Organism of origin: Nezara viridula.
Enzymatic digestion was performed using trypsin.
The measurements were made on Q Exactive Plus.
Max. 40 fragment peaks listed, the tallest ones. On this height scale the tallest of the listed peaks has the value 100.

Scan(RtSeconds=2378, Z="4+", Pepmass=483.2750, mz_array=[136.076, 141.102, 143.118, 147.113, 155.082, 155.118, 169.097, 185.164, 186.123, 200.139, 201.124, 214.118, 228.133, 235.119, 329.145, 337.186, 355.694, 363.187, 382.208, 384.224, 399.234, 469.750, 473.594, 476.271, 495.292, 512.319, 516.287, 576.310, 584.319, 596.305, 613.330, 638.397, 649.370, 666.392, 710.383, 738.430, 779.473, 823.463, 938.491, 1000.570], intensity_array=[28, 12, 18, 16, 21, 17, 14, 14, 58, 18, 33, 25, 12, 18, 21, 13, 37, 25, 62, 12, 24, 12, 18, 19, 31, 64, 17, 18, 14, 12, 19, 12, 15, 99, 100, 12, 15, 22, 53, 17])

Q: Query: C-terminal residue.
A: Lysine, K.

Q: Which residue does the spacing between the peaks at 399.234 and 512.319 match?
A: The gap comes to 113.085. The residue that fits is leucine or isoleucine (L/I), residue mass 113.084.

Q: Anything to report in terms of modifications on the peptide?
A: No, nothing to report.

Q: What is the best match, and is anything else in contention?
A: KGVNLPGINVDLPHISEK
ID confidence: near certain

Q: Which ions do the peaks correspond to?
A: y1 at 147.113, int PG at 155.082, b2-NH3 at 169.097, b2 at 186.123, int NL-CO at 200.139, int IS at 201.124, int VN at 214.118, int NL at 228.133, int PH at 235.119, int NVD at 329.145, y6++ at 355.694, y3 at 363.187, b4-NH3 at 382.208, int GVNL at 384.224, b4 at 399.234, y8++ at 469.750, y13+++ at 473.594, y4 at 476.271, b5-NH3 at 495.292, b5 at 512.319, y10++ at 576.310, y5-NH3 at 596.305, y5 at 613.330, a7 at 638.397, b7-NH3 at 649.370, b7 at 666.392, y6 at 710.383, b8 at 779.473, y7 at 823.463, y8 at 938.491

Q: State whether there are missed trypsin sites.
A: Total missed: 1 (after K1).